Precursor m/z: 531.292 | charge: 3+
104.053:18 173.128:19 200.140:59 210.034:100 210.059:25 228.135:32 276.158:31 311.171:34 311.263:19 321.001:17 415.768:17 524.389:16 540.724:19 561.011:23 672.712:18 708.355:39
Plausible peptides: {"NLTLIESITSMIEK": 0.60}
Fragment ions: 276.158 y2 | 708.355 y6 | 228.135 b2 | 311.171 b3-H2O | 200.140 a2 | 104.053 imm M

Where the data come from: The analysed material came from Bacillus subtilis subsp. subtilis str. 168. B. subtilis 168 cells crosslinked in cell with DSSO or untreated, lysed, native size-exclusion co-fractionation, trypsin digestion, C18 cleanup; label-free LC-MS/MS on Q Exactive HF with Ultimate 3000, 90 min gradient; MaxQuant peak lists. enzyme=trypsin.